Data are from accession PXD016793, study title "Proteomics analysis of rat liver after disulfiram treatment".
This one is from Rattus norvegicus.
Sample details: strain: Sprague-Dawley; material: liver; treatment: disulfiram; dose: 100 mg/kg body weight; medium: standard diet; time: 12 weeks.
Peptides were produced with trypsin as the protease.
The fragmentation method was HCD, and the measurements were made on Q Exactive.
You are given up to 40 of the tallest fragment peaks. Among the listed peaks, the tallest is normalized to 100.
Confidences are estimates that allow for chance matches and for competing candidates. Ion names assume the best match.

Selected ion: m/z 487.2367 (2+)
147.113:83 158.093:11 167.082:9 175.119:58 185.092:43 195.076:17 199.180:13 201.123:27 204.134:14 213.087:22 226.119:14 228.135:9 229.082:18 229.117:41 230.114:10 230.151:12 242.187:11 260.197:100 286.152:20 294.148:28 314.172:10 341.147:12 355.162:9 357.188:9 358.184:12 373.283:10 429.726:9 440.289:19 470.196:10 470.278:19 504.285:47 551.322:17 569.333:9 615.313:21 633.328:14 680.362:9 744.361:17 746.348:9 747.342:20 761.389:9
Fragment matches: 147.113 y1, 185.092 a2, 195.076 b2-H2O, 213.087 b2, 230.151 y2-CH4SO, 294.148 y2, 341.147 b3, 355.162 int PQE, 429.726 y7++, 440.289 y4-CH4SO, 470.196 b4, 504.285 y4, 569.333 y5-CH4SO, 615.313 y5-H2O, 633.328 y5, 744.361 y6-NH3, 761.389 y6
Proposed peptide: DPQEPIM(ox)K (prob. 0.99)
Molecular formula: C41H68N10O15S
Order not fixed by the main ion series: P5-I6